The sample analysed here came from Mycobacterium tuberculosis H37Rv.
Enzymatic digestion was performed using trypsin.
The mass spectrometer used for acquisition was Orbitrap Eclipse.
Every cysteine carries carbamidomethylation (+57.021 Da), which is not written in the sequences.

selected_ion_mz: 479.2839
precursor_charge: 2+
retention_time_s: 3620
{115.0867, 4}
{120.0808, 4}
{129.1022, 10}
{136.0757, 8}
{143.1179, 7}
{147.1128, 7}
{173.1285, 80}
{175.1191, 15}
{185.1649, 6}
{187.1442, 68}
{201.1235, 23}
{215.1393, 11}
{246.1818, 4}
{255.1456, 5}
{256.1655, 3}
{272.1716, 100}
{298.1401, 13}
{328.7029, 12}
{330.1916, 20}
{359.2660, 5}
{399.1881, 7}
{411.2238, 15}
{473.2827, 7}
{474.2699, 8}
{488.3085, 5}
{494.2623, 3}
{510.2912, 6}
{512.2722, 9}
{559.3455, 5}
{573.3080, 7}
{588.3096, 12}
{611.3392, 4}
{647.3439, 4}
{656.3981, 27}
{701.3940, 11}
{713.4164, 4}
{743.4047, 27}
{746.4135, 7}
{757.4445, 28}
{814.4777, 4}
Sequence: TVTPAELVK
Estimated confidence: 0.99
Next best: none
Modifications: none; Formula: C43H76N10O14; Calculated mass: 956.5542 Da; Mass error: -1.0 ppm; Matched intensity: 41%; Backbone bonds with an ion: 7 of 8; From protein: Uncharacterized oxidoreductase Rv0769 (Rv0769, P9WGQ9); Position in protein: 193-201; Species: Mycobacterium tuberculosis
Labelled peaks: a_2+ 173.1285, y_7+ 757.4445, y_6+ 656.3981, b_2+ 201.1235, PAEL internal 411.2238, PAE internal 298.1401, y_6++ 328.7029, y_1-H2O+ 129.1022, y_1+ 147.1128, TPAE internal 399.1881, PAELV internal 510.2912, y_5+ 559.3455, y_3+ 359.2660, y_4+ 488.3085, y_2+ 246.1818
Further peaks fit a co-eluting peptide: AALLDQVAR [z=2] - y_1+ 175.1191, b_3+ 256.1655, y_4+ 473.2827, y_5+ 588.3096, y_6+ 701.3940, y_7+ 814.4777